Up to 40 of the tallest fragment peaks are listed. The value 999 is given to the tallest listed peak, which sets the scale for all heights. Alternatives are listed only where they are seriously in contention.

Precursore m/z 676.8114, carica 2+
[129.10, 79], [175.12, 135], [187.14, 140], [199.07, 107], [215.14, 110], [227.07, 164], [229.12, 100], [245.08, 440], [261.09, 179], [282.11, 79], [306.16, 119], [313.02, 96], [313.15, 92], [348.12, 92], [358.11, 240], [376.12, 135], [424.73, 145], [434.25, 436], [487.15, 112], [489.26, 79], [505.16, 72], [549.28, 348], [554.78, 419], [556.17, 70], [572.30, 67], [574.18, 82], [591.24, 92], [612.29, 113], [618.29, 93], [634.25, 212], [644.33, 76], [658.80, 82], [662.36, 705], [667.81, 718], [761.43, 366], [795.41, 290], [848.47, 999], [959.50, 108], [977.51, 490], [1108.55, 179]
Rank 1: EDMESVLDKMR
Confidence: very strong, 99%
Could also be: none
PTMs: none
Error: -2.2 ppm
Intensity explained: 81%
Cleavages seen: 10 of 10
Protein match: Signal recognition particle receptor subunit alpha (SRPRA, P08240)
Precursor neutral mass: 1351.608 Da
Assignments: 175.12 = y1 | 227.07 = b2-H2O | 229.12 = internal LD | 245.08 = b2 | 261.09 = internal ME | 306.16 = y2 | 348.12 = a3 | 358.11 = b3-H2O | 376.12 = b3 | 424.73 = y7^2+ | 434.25 = y3 | 487.15 = b4-H2O | 489.26 = y8^2+ | 505.16 = b4 | 549.28 = y4 | 554.78 = y9^2+ | 574.18 = b5-H2O | 612.29 = y10^2+ | 662.36 = y5 | 667.81 = parent-H2O^2+ | 761.43 = y6 | 848.47 = y7 | 959.50 = y8-H2O | 977.51 = y8 | 1108.55 = y9

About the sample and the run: The sample comes from Homo sapiens. Proteins were cut into peptides with trypsin. Fragmentation was done with HCD.